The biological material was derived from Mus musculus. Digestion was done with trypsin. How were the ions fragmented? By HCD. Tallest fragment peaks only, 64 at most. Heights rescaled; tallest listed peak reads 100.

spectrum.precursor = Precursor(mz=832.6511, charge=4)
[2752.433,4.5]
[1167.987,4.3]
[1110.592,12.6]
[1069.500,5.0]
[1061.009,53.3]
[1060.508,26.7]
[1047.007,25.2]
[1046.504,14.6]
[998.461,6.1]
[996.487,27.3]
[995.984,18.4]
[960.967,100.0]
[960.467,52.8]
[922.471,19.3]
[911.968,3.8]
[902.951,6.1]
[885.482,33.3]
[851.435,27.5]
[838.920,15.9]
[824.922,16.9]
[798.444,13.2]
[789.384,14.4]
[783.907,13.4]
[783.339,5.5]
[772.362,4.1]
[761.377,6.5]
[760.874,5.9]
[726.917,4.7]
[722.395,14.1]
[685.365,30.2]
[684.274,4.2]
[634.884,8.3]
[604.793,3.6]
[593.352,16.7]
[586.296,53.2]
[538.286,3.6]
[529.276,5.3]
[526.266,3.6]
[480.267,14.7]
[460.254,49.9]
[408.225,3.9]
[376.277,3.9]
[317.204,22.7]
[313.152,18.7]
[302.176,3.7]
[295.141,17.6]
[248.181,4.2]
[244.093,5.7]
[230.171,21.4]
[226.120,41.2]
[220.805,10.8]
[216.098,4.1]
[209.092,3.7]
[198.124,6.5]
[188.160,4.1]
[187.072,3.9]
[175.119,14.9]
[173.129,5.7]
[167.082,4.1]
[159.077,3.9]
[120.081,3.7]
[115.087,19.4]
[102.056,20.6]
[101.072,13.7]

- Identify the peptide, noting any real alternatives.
  (tmt)-SYLEEAPERSEGVQDAEPQSLVGS(ph)PSTR - very strong

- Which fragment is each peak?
  175.119 (y1+) | 460.254 (y4+) | 684.274 (y6+) | 783.339 (y7+) | 604.793 (y11++) | 317.204 (b1+) | 480.267 (b2+) | 593.352 (b3+) | 722.395 (b4+) | 851.435 (b5+) | 922.471 (b6+) | 760.874 (b11++) | 789.384 (b12++) | 838.920 (b13++) | 902.951 (b14++) | 960.467 (b15++) | 995.984 (b16++) | 1060.508 (b17++) | 529.276 (y5-H3PO4+) | 586.296 (y6-H3PO4+) | 685.365 (y7-H3PO4+) | 798.444 (y8-H3PO4+) | 885.482 (y9-H3PO4+) | 1110.592 (y11-H3PO4+) | 159.077 (int(EG-CO)) | 187.072 (int(EG)) | 198.124 (int(PQ-CO)) | 216.098 (int(QS)) | 226.120 (int(PQ)) | 244.093 (int(QD)) | 295.141 (int(PQS-H2O)) | 313.152 (int(PQS)) | 101.072 (imm(Q)) | 102.056 (imm(E)) | 230.171 (cleaved tag) | 761.377 (b11++ isotope) | 960.967 (b15++ isotope) | 996.487 (b16++ isotope) | 1061.009 (b17++ isotope)

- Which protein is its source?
  Rho guanine nucleotide exchange factor 12 (Arhgef12, Q8R4H2), residues 318 to 345.